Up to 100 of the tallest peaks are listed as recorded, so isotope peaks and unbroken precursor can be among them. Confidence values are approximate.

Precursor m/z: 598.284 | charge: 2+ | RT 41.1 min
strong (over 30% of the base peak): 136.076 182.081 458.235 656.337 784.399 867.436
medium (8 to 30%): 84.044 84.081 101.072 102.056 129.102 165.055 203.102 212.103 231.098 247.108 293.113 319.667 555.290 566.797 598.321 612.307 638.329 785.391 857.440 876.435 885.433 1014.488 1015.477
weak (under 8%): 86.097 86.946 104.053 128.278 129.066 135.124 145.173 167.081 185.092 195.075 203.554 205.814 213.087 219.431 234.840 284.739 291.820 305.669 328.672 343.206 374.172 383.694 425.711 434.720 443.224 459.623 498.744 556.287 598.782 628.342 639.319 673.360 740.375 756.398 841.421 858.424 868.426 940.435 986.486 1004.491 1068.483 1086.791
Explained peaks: 84.044 imm. E-H2O, 101.072 imm. Q, 102.056 imm. E, 136.076 imm. Y, 182.081 y(1), 185.092 int. DP-CO, 203.102 int. TE-CO, 213.087 int. DP, 231.098 int. TE, 293.113 y(2)-H2O, 319.667 b(6)-H2O(2+), 328.672 b(6)(2+), 343.206 b(3), 383.694 b(7)-H2O(2+), 443.224 b(8)(2+), 458.235 b(4), 498.744 b(9)-H2O(2+), 555.290 b(5), 628.342 a(6), 638.329 b(6)-H2O, 639.319 b(6)-NH3, 656.337 b(6), 756.398 a(7), 784.399 b(7), 867.436 b(8)-H2O, 868.426 b(8)-NH3, 885.433 b(8), 986.486 a(9), 1014.488 b(9)
Interpretation: RSVDPTQTEY, high
Modified residues: none
Elemental formula: C50H78N14O20
Intensity explained: 69%
Backbone bonds with an ion: 7 of 9
Source protein: Cold shock domain-containing protein E1 (CSDE1, O75534)
Order not shown by the fragments: R1-V3

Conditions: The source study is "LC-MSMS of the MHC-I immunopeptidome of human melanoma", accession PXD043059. The sample was taken from Homo sapiens. The sample: extract: MHC class I immunoprecipitated peptides. The peptides under study were measured in the absence of a protease digestion step. Note that the instrument was orbitrap.